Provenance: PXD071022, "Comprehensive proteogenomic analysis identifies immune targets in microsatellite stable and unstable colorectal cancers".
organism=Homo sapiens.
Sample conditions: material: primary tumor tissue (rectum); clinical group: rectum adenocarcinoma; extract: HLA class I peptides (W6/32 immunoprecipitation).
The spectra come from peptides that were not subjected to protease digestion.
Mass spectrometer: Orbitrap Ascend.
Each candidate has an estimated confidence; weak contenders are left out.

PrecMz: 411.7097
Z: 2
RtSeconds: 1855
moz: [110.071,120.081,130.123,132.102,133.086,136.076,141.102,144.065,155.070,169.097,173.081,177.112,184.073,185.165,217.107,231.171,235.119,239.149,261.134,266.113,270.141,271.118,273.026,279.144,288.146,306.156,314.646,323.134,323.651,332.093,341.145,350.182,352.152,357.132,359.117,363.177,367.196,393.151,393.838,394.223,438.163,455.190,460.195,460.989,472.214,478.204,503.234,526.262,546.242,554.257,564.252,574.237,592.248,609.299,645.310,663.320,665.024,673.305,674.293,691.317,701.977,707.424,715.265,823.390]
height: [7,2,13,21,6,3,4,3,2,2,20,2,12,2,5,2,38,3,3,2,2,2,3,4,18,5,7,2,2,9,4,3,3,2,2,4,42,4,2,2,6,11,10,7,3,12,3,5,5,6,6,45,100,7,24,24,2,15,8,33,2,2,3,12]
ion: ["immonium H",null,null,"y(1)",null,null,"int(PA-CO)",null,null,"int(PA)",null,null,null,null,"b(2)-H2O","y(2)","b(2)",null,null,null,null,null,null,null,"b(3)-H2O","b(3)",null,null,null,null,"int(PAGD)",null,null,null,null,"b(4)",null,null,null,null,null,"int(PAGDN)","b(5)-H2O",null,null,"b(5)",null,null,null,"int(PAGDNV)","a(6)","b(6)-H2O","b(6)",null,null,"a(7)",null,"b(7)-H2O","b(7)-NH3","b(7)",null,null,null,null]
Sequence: HPAGDNVI
ID confidence: 0.99
Runners-up: none close
Modifications: none; Formula: C35H55N11O12; Bond coverage: 6 of 7; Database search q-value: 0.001; Organism: Homo sapiens; Precursor neutral mass: 821.405 Da; Residues the ladder does not order: H1-P2